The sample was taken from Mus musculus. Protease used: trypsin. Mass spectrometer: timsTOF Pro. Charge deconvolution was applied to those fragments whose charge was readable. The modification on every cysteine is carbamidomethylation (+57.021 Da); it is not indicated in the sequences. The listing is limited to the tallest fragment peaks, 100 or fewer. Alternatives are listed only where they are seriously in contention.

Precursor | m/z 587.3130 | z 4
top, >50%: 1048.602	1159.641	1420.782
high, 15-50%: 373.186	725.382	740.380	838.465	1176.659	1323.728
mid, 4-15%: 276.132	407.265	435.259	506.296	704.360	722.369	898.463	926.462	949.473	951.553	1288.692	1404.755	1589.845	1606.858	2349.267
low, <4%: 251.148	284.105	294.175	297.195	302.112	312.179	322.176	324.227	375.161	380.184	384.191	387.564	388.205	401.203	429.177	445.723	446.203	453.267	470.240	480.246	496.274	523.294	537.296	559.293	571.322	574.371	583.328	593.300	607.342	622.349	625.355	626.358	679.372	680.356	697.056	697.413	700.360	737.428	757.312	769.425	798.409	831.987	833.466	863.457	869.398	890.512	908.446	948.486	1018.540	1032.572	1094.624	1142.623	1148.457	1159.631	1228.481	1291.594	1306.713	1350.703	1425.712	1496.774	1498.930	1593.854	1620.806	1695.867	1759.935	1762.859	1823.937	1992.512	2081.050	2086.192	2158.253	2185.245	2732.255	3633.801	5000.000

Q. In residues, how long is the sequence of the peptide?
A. Residue count: 19.

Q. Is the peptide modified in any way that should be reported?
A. No, none to report.

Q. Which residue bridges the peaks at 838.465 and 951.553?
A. The gap amounts to 113.088; the matching residue is leucine or isoleucine (L/I) at residue mass 113.084.

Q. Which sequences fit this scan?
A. EPLLATDWPFQPLIHLYHR - high, 99%

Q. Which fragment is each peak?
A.
251.148: internal IH
276.132: internal FQ
302.112: internal DW
312.179: y2
322.176: b3-H2O
324.227: internal PLL
373.186: internal PFQ
401.203: internal LATD
435.259: b4-H2O
453.267: b4
470.240: internal PFQP
506.296: b5-H2O
574.371: internal PLIHL
607.342: b6-H2O
625.355: b6
722.369: b7-H2O
725.382: y5
737.428: internal PLIHLY
740.380: b7
838.465: y6
898.463: a8
908.446: b8-H2O
926.462: b8
951.553: y7
1048.602: y8
1159.641: y9-NH3
1176.659: y9
1306.713: y10-NH3
1323.728: y10
1420.782: y11
1589.845: y12-NH3
1606.858: y12

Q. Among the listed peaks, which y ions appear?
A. y2, y5, y6, y7, y8, y9, y10, y11 and y12.

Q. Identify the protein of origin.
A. RNA polymerase II-associated protein 1 (Rpap1, Q80TE0), residues 1110 to 1128.

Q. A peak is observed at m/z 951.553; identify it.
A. The signal at m/z 951.553 corresponds to y7, namely the last 7 residues (LIHLYHR), charge 1+.

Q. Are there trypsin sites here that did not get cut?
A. Zero missed sites.